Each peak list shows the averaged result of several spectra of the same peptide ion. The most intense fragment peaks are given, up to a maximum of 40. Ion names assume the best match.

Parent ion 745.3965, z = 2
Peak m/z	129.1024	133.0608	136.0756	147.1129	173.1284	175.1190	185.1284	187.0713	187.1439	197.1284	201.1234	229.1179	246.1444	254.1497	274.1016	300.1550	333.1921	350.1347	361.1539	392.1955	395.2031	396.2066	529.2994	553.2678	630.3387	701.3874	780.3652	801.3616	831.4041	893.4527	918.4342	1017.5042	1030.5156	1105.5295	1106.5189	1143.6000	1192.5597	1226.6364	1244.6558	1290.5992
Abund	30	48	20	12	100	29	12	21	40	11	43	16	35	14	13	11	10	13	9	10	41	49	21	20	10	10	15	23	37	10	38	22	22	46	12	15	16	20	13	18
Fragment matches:
y1 +N: 133.06
y2 +L: 246.14
b5: 529.30
b6 +T: 630.34
b7 +A: 701.39
b11: 1030.52
b12 +L: 1143.60
b13 +T: 1244.66
y2-NH3: 229.12
b13-H2O: 1226.64
Candidate peptides:
1. KSEALTAGNTGLTLN	0.99
Calculated mass: 1488.7784 Da
Intensity explained: 22%
Order taken from the database: K1-L5, G8-G11

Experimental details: The origin of the sample is Escherichia coli. Ions fragmented via HCD.